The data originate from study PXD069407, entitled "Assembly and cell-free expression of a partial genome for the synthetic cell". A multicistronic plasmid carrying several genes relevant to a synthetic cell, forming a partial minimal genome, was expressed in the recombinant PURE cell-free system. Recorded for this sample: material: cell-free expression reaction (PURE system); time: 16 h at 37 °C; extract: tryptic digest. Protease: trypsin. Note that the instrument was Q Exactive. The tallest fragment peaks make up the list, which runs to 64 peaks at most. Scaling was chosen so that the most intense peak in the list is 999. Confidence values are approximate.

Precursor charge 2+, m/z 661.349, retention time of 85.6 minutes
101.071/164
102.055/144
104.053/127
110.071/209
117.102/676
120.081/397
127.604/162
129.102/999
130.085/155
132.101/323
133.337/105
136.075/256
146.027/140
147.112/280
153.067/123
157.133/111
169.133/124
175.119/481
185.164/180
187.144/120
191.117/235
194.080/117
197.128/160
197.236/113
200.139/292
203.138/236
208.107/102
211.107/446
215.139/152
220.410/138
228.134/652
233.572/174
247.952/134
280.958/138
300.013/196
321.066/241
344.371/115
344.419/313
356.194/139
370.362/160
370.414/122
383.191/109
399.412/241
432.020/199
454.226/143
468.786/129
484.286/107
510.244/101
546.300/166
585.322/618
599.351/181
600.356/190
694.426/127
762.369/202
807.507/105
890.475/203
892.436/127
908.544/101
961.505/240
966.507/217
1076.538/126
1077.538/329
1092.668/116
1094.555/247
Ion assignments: 132.101: y(1) | 203.138: y(2) | 585.322: y(6) | 966.507: y(9) | 1094.555: y(10) | 228.134: b(2) | 356.194: b(3) | 1076.538: y(10)-H2O | 1077.538: y(10)-NH3 | 211.107: b(2)-NH3 | 200.139: a(2) | 383.191: int PGVE | 454.226: int PGVEA | 510.244: int QMIH | 101.071: imm. Q | 102.055: imm. E | 104.053: imm. M | 110.071: imm. H
Shortlist: {"VQQMIHPGVEAL": "tentative"}
Precursor neutral mass: 1320.683 Da